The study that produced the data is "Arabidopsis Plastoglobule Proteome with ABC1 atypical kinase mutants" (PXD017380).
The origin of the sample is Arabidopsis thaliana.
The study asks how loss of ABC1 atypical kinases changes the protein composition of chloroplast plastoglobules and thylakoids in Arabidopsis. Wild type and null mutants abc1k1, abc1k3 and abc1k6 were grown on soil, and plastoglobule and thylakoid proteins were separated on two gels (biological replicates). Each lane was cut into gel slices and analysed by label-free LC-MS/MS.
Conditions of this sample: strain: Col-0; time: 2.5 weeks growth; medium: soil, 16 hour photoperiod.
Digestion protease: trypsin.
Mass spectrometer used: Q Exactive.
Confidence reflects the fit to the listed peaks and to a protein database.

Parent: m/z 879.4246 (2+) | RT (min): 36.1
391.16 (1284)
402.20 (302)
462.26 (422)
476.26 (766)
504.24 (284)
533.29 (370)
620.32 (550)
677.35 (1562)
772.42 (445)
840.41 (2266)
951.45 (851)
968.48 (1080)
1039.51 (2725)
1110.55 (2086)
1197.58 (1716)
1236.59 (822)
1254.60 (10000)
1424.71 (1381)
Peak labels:
462.26  y4
533.29  y5
620.32  y6
677.35  y7
840.41  y8
968.48  y9
1039.51  y10
1110.55  y11
1197.58  y12
1254.60  y13
1424.71  y15
391.16  b4
504.24  b5
951.45  y9-NH3
1236.59  y13-H2O
Proposed peptide: GEFGIGSAAQYGSADLSK [0.99]
Molecular formula: C76H116N20O28; Theoretical neutral mass: 1756.8268 Da; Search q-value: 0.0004; Measured neutral mass: 1756.835 Da; Order not fixed by the main ion series: G1-F3, D15-K18